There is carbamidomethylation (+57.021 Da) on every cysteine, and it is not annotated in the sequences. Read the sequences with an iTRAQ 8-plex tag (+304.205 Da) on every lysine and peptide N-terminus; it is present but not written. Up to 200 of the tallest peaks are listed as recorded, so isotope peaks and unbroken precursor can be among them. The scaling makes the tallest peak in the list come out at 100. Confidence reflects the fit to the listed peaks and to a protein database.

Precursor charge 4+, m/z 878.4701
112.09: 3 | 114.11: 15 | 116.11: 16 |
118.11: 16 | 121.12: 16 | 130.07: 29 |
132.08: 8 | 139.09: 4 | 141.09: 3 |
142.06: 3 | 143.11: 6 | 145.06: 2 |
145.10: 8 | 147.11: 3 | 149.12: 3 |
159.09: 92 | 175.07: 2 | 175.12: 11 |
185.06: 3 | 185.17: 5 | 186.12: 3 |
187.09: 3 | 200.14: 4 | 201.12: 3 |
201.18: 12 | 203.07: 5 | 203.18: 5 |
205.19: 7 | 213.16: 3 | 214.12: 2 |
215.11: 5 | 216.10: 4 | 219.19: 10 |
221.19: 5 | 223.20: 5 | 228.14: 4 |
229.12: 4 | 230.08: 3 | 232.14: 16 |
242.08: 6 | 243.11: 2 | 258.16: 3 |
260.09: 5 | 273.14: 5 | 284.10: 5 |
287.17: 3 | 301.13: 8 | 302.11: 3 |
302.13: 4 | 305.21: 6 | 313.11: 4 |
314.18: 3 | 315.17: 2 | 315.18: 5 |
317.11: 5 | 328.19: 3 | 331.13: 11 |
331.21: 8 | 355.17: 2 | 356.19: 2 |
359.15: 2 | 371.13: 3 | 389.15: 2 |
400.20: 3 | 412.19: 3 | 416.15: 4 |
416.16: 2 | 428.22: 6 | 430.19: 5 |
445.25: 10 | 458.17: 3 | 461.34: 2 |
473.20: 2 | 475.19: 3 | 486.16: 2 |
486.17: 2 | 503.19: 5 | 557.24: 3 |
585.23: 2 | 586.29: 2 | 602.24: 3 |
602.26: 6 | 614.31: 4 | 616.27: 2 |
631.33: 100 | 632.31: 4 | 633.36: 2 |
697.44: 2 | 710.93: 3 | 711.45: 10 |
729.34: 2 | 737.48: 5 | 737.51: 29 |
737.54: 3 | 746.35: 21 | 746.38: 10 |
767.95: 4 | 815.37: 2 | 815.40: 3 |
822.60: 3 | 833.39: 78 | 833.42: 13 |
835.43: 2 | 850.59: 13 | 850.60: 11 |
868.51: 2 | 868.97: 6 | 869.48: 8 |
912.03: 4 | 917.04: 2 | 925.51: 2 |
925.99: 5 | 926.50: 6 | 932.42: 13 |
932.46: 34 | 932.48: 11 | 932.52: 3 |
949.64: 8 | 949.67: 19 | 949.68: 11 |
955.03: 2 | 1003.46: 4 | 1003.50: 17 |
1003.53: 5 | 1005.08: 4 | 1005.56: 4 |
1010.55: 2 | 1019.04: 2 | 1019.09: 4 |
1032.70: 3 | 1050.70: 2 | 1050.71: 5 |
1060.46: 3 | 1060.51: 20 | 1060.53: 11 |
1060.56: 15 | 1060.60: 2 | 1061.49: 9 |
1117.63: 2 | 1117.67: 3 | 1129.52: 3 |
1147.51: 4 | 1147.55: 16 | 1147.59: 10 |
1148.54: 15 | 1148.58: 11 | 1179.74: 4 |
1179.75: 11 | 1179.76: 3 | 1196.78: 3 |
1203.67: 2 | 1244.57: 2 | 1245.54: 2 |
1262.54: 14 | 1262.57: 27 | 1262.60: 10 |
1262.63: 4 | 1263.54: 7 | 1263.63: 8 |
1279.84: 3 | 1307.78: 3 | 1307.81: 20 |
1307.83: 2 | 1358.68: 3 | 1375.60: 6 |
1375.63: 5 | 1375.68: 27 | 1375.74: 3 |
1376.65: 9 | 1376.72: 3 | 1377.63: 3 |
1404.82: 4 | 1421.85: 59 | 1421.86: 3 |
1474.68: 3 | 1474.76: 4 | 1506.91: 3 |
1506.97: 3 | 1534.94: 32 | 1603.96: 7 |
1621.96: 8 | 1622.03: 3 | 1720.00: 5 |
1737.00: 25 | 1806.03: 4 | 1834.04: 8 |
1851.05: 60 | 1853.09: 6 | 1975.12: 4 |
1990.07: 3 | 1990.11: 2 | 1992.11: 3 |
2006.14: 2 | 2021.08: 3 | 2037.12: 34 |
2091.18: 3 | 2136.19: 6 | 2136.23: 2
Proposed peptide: KLVTEQNLSDNWVIDSGAVSDWNVGR (prob. 99%)
Modified residues: only the fixed ones; Molecular formula: C140[13C]14H244N42[15N]2O49; Precursor error: +4.2 ppm; Measured neutral mass: 3509.851 Da; Stretches of unproven order: none
Marked peaks:
112.09	imm. R-NH3
114.11	reporter ion
116.11	reporter ion
118.11	reporter ion
121.12	reporter ion
145.06	int SG
159.09	imm. W
175.07	int SD-CO
175.12	y1+
185.06	int SD-H2O
185.17	int LV-CO
186.12	int NV-CO
200.14	int NL-CO
201.12	int VT
203.07	int SD
213.16	int LV
214.12	int NV
215.11	y2-NH3+
216.10	int SGA
228.14	int NL
229.12	int ID
230.08	int DN
232.14	y2+
242.08	int DSG-H2O
243.11	int QN
260.09	int DSG
273.14	int NW-CO
301.13	int NW
302.11	int DW
302.13	int VSD
305.21	whole tag
314.18	y3-NH3+
315.17	int NLS
317.11	int SDN
331.13	int DSGA
331.21	y3+
356.19	int QNL
359.15	int TEQ
400.20	int NWV
428.22	y4-NH3+
430.19	int NLSD
445.25	y4+
503.19	int SDNW
614.31	y5-NH3+
631.33	y5+
729.34	y6-NH3+
737.51	b1+
746.35	y6+
815.37	y7-H2O+
822.60	a2+
833.39	y7+
850.60	b2+
932.46	y8+
949.67	b3+
1003.50	y9+
1010.55	b12-NH3++
1032.70	b4-H2O+
1050.71	b4+
1060.51	y10+
1129.52	y11-H2O+
1147.55	y11+
1179.75	b5+
1244.57	y12-H2O+
1245.54	y12-NH3+
1262.57	y12+
1307.81	b6+
1375.68	y13+
1404.82	b7-NH3+
1421.85	b7+
1534.94	b8+
1603.96	b9-H2O+
1621.96	b9+
1720.00	b10-NH3+
1737.00	b10+
1834.04	b11-NH3+
1851.05	b11+
2037.12	b12+
2136.19	b13+

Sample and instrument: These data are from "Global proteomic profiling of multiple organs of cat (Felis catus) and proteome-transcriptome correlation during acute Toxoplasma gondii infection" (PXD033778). The analysed material came from Felis catus. The sample: time: 7 days post-infection. The protease here was trypsin. Spectra were acquired on TripleTOF 5600.